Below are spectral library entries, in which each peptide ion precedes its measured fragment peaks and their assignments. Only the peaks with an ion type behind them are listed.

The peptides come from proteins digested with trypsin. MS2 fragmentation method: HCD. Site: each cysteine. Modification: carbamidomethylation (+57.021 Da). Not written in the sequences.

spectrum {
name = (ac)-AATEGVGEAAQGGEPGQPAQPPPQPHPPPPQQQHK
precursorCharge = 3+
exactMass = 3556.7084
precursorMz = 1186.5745
|m/e|relative abundance|Ion|
|:-:|:-:|:-:|
|155.081|87|int(PG)|
|185.092|139|b2|
|187.070|115|int(EG)|
|231.097|82|int(TE)|
|258.108|87|int(GEA)|
|268.129|341|b3-H2O|
|283.140|296|int(PGQ)|
|286.139|246|b3|
|288.118|151|int(TEG)|
|297.155|186|int(QPA)|
|323.172|121|int(QPP)|
|397.171|316|b4-H2O|
|415.181|210|b4|
|420.224|175|int(QPPP)|
|451.230|86|int(PPQQ)|
|454.192|208|b5-H2O|
|472.203|712|b5|
|528.781|103|y9^2+|
|571.271|342|b6|
|579.289|238|int(PPQQQ)|
|628.293|111|b7|
|654.338|201|int(PPPQPH)|
|757.337|113|b8|
|765.404|112|y6|
|806.919|182|y14^2+|
|828.371|118|b9|
|855.446|999|y15^2+|
|862.450|258|y7|
|910.970|82|y16-NH3^2+|
|959.507|260|y8|
|1003.516|230|y18^2+|
|1004.016|325|y18^2+ isotope|
|1056.558|778|y9|
|1144.588|306|y21^2+|
|1237.621|82|y23^2+|
|1266.123|145|y24^2+|
|1290.667|106|y11|
|1321.649|110|y25-NH3^2+|
|1365.675|99|y26^2+|
|1366.178|184|y26^2+ isotope|
|1494.233|115|y29^2+|
|1494.727|365|y29^2+ isotope|
|1515.776|99|y13|
|1612.833|83|y14|
|1709.885|355|y15|
}
Confidence: 0.99